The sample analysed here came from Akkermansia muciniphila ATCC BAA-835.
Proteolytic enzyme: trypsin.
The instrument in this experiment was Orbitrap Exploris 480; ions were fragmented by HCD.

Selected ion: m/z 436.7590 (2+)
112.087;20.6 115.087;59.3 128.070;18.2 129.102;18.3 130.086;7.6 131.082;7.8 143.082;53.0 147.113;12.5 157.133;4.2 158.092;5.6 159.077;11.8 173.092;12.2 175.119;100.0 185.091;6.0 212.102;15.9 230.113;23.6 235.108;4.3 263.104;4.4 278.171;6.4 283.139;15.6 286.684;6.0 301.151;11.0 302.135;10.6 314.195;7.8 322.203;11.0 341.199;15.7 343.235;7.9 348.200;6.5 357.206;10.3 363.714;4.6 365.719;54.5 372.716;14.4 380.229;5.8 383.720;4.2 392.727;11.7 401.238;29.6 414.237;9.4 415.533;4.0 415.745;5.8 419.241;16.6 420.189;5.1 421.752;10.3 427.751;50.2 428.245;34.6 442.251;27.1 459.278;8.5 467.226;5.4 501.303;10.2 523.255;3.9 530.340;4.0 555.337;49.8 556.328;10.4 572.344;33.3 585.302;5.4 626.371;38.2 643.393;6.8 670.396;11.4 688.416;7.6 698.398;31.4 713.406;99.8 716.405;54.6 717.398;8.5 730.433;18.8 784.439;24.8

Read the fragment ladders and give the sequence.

The precursor ion at m/z 436.7590 carries charge 2+, so its neutral mass is 871.503 Da.

y series, C-terminal end first, starting from the mass of water plus a proton (19.018):
y1 175.119: +156.101 = R
y3 459.278: +284.159 = perhaps Q + R (order unknown)
y5 643.393: +184.115 = perhaps A + L/I (order unknown)
y6 730.433: +87.040 = S
The last y ion falls 142.08 short of MH+, which corresponds to perhaps A + A

The b ladder begins at 1.007 (a proton) and is read from the N-terminus:
b2 143.082: +142.075 = perhaps A + A
b3 230.113: +87.031 = S
b4 301.151: +71.038 = A
b5 414.237: +113.086 = L/I
b7 698.398: +284.161 = perhaps Q + R (order unknown)
Delta (MH+ - H2O - last b): 156.10 = R

That gives [142.075]SAL[284.161]R; these steps do not settle the rest. Read L as L or I.

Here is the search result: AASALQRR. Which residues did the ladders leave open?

AA accounts for the 142.075 gap (calc. 142.074).
QR accounts for the 284.161 gap (calc. 284.160).
Peptide mass: 871.499 Da (calculated).

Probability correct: 0.99
Ions assigned: [(112.09, "imm. R-NH3"), (115.09, "a2+"), (131.08, "int. AS-CO"), (143.08, "b2+"), (158.09, "y1-NH3+"), (159.08, "int. AS"), (175.12, "y1+"), (212.10, "b3-H2O+"), (230.11, "b3+"), (278.17, "y4-NH3++"), (283.14, "b4-H2O+"), (286.68, "y4++"), (301.15, "b4+"), (314.20, "y2-NH3+"), (322.20, "y5++"), (357.21, "y6-NH3++"), (365.72, "y6++"), (392.73, "y7-NH3++"), (401.24, "y7++"), (414.24, "b5+"), (427.75, "prec-H2O++"), (428.25, "prec-NH3++"), (442.25, "y3-NH3+"), (459.28, "y3+"), (555.34, "y4-NH3+"), (626.37, "y5-NH3+"), (643.39, "y5+"), (670.40, "a7+"), (698.40, "b7+"), (713.41, "y6-NH3+"), (730.43, "y6+"), (784.44, "y7-NH3+")]